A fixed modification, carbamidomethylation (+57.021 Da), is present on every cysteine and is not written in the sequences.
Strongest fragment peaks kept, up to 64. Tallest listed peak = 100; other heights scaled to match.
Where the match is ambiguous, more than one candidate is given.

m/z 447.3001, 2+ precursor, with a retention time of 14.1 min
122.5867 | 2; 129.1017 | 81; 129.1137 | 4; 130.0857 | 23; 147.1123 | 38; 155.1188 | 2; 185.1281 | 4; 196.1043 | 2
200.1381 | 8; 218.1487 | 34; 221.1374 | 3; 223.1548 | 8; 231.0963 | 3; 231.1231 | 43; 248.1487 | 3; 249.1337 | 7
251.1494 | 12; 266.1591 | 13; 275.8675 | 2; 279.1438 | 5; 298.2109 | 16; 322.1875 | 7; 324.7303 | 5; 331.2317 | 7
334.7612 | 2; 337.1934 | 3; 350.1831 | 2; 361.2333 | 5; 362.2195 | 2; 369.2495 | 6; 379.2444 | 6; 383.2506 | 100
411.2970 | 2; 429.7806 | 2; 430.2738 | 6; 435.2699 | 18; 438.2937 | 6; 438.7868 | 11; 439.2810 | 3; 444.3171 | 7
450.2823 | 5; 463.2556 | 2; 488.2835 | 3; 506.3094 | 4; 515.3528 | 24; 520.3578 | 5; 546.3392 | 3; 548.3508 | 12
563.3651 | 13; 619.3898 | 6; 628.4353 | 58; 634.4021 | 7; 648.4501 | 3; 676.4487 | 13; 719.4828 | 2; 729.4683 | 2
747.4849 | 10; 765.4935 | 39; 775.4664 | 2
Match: KHLALIAK [99%]
Modified residues: none
Monoisotopic mass: 892.5858 Da
Explained intensity: 82%
Bonds covered: 7 of 7
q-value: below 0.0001
Taxon: Caenorhabditis elegans
Observed mass: 892.586 Da
Order taken from the database: none
Fragment ions:
129.1017  y1-H2O+
130.0857  y1-NH3+
147.1123  y1+
185.1281  internal LA
200.1381  y2-H2O+
218.1487  y2+
223.1548  internal HL-CO
248.1487  b2-H2O+
249.1337  b2-NH3+
251.1494  internal HL
266.1591  b2+
298.2109  internal LAL
322.1875  internal HLA
331.2317  y3+
361.2333  b3-H2O+
362.2195  b3-NH3+
369.2495  internal ALIA
379.2444  b3+
383.2506  y7++
411.2970  internal LALI
435.2699  internal HLAL
438.2937  precursor-H2O++
438.7868  precursor-NH3++
444.3171  y4+
450.2823  b4+
515.3528  y5+
546.3392  b5-NH3+
563.3651  b5+
628.4353  y6+
648.4501  a6+
676.4487  b6+
729.4683  b7-H2O+
747.4849  b7+
765.4935  y7+

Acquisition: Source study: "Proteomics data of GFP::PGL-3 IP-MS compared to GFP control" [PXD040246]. The sample comes from Caenorhabditis elegans. Recorded for this sample: material: embryos; treatment: heat stress (26 °C); extract: GFP-Trap immunoprecipitation. Proteins were digested with trypsin. Instrument: Orbitrap Exploris 480; fragmentation: HCD.